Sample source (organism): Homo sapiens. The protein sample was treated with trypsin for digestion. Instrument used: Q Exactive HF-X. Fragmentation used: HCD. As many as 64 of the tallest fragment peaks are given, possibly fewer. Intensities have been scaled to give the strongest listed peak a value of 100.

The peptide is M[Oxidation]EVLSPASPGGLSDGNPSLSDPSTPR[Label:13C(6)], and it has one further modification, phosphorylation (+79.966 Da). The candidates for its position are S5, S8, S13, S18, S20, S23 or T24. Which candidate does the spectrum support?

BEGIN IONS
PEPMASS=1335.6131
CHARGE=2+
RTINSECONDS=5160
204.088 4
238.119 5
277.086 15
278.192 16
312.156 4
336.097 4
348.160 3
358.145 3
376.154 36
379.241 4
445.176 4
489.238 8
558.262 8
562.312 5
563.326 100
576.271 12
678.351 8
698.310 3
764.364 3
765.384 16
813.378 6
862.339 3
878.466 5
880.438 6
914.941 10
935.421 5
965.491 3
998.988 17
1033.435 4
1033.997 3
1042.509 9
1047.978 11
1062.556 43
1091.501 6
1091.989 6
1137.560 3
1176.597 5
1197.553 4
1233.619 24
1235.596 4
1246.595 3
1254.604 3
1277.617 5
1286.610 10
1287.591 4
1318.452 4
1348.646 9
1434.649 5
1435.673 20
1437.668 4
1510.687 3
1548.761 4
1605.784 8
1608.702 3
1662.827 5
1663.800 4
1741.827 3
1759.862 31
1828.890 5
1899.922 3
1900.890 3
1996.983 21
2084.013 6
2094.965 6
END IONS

Result: site S8, M[Oxidation]EVLSPAS[Phospho]PGGLSDGNPSLSDPSTPR[Label:13C(6)]. The ion evidence from b5 at 576.271, y21 2+ at 1047.978 and y21 at 2094.965 matches a modified S8 and not a modification on S5. Evidence: y14 at 1435.673, y16 at 1605.784 and y18 at 1759.862. Fits S8. Does not fit S13. Putting the modification on S8 matches y10 at 1062.556, y12 at 1233.619 and y18 at 1759.862; putting it on S18 does not.

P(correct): 0.99
Assignments: 277.086 -> b2, 278.192 -> y2, 312.156 -> b3-CH4SO, 336.097 -> internal-PAS[Phospho], 348.160 -> a3, 358.145 -> b3-H2O, 376.154 -> b3, 379.241 -> y3, 489.238 -> b4, 558.262 -> b5-H2O, 563.326 -> y5, 576.271 -> b5, 678.351 -> y6, 765.384 -> y7, 813.378 -> b8-H3PO4, 878.466 -> y8, 880.438 -> y18 2+, 914.941 -> y19-H3PO4 2+, 998.988 -> y21-H3PO4 2+, 1042.509 -> y22-H3PO4 2+, 1047.978 -> y21 2+, 1062.556 -> y10, 1091.501 -> y22 2+, 1137.560 -> b12-H3PO4, 1176.597 -> y11, 1233.619 -> y12, 1286.610 -> prec-H3PO4 2+, 1348.646 -> y13, 1435.673 -> y14, 1510.687 -> b16-H3PO4, 1548.761 -> y15, 1605.784 -> y16, 1759.862 -> y18, 1828.890 -> y19-H3PO4, 1899.922 -> y20-H3PO4, 1996.983 -> y21-H3PO4, 2084.013 -> y22-H3PO4, 2094.965 -> y21